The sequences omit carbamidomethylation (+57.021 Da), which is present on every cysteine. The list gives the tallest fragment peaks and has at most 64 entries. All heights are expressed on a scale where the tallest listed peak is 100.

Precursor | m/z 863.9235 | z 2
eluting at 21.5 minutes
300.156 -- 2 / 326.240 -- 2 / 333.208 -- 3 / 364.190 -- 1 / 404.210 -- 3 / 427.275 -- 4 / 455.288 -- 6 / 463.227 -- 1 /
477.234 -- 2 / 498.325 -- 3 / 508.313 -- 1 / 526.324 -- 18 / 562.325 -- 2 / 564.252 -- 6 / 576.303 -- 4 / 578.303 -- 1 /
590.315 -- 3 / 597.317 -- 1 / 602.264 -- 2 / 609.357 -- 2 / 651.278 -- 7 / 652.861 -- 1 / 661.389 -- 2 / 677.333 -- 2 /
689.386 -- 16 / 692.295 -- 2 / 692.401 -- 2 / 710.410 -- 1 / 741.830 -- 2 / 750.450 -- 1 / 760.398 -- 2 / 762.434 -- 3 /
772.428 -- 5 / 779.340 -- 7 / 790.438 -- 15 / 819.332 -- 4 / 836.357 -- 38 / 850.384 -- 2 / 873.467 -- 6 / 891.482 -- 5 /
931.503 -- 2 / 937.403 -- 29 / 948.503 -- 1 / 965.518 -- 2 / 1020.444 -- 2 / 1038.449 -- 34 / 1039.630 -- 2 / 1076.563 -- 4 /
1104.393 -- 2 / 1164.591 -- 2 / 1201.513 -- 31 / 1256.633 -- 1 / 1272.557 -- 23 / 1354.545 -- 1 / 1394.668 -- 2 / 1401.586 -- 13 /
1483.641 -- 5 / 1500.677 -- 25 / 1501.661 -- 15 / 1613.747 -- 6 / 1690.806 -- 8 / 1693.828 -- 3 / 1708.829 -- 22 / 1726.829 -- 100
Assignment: LIVEAYTTGQSCAADK
P(correct): 99%
Monoisotopic mass: 1725.8244 Da
Precursor error: +4.7 ppm
Matched intensity: 81%
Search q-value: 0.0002
Peptide ends: one end was not made by the enzyme
Order not shown by the fragments: A14-K16
Marked peaks:
300.156 -- 2 [int. VEA] / 326.240 -- 2 [b3+] / 333.208 -- 3 [unknown] / 364.190 -- 1 [unknown] / 404.210 -- 3 [y4+] / 427.275 -- 4 [unknown] / 455.288 -- 6 [b4+] / 463.227 -- 1 [unknown] /
477.234 -- 2 [unknown] / 498.325 -- 3 [a5+] / 508.313 -- 1 [b5-H2O+] / 526.324 -- 18 [b5+] / 562.325 -- 2 [unknown] / 564.252 -- 6 [y5+] / 576.303 -- 4 [unknown] / 578.303 -- 1 [unknown] /
590.315 -- 3 [unknown] / 597.317 -- 1 [unknown] / 602.264 -- 2 [unknown] / 609.357 -- 2 [unknown] / 651.278 -- 7 [y6+] / 652.861 -- 1 [unknown] / 661.389 -- 2 [a6+] / 677.333 -- 2 [unknown] /
689.386 -- 16 [b6+] / 692.295 -- 2 [y13-H2O++] / 692.401 -- 2 [unknown] / 710.410 -- 1 [unknown] / 741.830 -- 2 [y14-H2O++] / 750.450 -- 1 [unknown] / 760.398 -- 2 [unknown] / 762.434 -- 3 [unknown] /
772.428 -- 5 [b7-H2O+] / 779.340 -- 7 [y7+] / 790.438 -- 15 [b7+] / 819.332 -- 4 [y8-NH3+] / 836.357 -- 38 [y8+] / 850.384 -- 2 [unknown] / 873.467 -- 6 [b8-H2O+] / 891.482 -- 5 [b8+] /
931.503 -- 2 [unknown] / 937.403 -- 29 [y9+] / 948.503 -- 1 [b9+] / 965.518 -- 2 [unknown] / 1020.444 -- 2 [y10-H2O+] / 1038.449 -- 34 [y10+] / 1039.630 -- 2 [unknown] / 1076.563 -- 4 [b10+] /
1104.393 -- 2 [unknown] / 1164.591 -- 2 [unknown] / 1201.513 -- 31 [y11+] / 1256.633 -- 1 [unknown] / 1272.557 -- 23 [y12+] / 1354.545 -- 1 [unknown] / 1394.668 -- 2 [b13+] / 1401.586 -- 13 [y13+] /
1483.641 -- 5 [y14-NH3+] / 1500.677 -- 25 [y14+] / 1501.661 -- 15 [unknown] / 1613.747 -- 6 [y15+] / 1690.806 -- 8 [unknown] / 1693.828 -- 3 [unknown] / 1708.829 -- 22 [unknown] / 1726.829 -- 100 [prec+]

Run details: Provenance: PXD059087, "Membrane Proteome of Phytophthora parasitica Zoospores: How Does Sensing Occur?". Sampled organism(s): Phytophthora nicotianae. Experimental condition: material: zoospore cell body membrane fraction; time: zoospore stage; medium: V8 liquid medium, then 2% water agar for 7 days, zoospores released in water; extract: membrane-enriched (Mem-PER), SDS-PAGE gel band in-gel tryptic digest. The proteins had been digested by trypsin. For these measurements the instrument was timsTOF Pro.